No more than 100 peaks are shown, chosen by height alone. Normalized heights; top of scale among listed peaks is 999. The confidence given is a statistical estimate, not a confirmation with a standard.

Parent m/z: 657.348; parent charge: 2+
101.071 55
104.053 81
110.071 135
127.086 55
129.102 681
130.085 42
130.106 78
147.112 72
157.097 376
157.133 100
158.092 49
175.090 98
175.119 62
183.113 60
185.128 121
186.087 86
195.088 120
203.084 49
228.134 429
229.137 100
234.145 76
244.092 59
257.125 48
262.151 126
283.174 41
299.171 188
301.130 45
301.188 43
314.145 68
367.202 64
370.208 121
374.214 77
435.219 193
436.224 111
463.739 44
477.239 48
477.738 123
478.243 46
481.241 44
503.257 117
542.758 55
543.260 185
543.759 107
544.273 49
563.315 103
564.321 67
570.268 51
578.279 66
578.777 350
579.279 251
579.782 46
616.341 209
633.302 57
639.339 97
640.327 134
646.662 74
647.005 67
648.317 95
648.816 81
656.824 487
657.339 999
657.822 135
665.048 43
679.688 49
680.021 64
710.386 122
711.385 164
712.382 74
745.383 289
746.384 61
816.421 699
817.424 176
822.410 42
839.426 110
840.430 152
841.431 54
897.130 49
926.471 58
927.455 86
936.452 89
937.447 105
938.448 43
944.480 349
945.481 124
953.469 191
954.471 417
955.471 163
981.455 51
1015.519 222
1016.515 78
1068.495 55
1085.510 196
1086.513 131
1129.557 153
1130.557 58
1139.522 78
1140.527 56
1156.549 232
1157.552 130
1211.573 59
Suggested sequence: LANAQAELEQAR
Est. probability: 0.99
Mods: none; Calculated mass: 1312.6735 Da; Intensity explained: 34%; Bond coverage: 9 of 11; Protein match: Efflux transporter, RND family, MFP subunit (Amuc_1939, B2UNN6); Species: Akkermansia muciniphila; Observed mass: 1312.681 Da
Fragment matches:
immonium Q 101.071
a2 157.133
y1-NH3 158.092
y1 175.119
b2 185.128
int. ANA 257.125
b3 299.171
int. NAQ 314.145
b4 370.208
y3 374.214
y8-H2O²⁺ 463.739
b5-NH3 481.241
y4 503.257
y5 616.341
precursor²⁺ 657.339
y6 745.383
y6+i 746.384
y7 816.421
y7+i 817.424
y8-H2O 926.471
y8-NH3 927.455
y8 944.480
y8+i 945.481
y9 1015.519
y9+i 1016.515
y10 1129.557
y10+i 1130.557

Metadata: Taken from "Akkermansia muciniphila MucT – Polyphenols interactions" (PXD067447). Sample organism: Akkermansia muciniphila ATCC BAA-835. Sample details: strain: MucT (ATCC BAA-835); material: cells; medium: basal medium; treatment: vehicle control; time: 12 h. Enzyme: trypsin. Fragmentation was carried out by HCD, with Orbitrap Exploris 480 as the instrument.